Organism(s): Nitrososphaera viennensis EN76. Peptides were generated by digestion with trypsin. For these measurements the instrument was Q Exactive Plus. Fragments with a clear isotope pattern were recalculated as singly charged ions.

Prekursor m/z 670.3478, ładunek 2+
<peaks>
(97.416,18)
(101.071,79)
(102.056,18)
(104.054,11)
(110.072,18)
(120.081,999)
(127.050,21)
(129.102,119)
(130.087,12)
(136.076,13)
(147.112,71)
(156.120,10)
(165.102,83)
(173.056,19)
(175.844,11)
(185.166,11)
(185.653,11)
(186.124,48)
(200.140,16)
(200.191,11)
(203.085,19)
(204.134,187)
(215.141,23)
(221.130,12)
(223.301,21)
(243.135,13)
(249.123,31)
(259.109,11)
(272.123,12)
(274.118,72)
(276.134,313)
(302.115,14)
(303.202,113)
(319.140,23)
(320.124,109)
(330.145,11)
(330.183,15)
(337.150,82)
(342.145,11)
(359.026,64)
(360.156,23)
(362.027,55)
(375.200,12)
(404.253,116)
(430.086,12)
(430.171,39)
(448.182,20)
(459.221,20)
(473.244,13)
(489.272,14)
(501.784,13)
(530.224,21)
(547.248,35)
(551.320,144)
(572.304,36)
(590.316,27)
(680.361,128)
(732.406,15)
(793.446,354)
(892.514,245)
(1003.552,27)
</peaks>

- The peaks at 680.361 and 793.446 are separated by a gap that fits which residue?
  The gap amounts to 113.085; the matching residue is leucine or isoleucine (L/I) at residue mass 113.084.

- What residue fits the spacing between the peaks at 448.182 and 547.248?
  That is a gap of 99.066, so it matches valine (V) (residue mass 99.068).

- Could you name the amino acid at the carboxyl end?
  Lysine (K).

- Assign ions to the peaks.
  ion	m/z
imm. F	120.081
y7	793.446
internal-FQ	276.134
y8	892.514
y2	204.134
y5	551.320
y6	680.361
y1-H2O	129.102
y4	404.253
y3	303.202
b3	320.124
imm. Q	101.071
y1	147.112
y2-H2O	186.124
b4-H2O	430.171
b5	547.248
internal-FT	249.123
y9-NH3	1003.552
internal-LE-CO	215.141
b5-NH3	530.224
b4	448.182
b2	173.056
imm. E	102.056
b3-H2O	302.115
internal-VLEF	489.272
y9-H2O^2	501.784
internal-LE	243.135
internal-FQV	375.200
y1-NH3	130.087
internal-FT-CO	221.130

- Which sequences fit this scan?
  GDFQVLEFTVGK
Certainty: almost certain, 99%

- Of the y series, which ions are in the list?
  y1, y2, y3, y4, y5, y6, y7 and y8.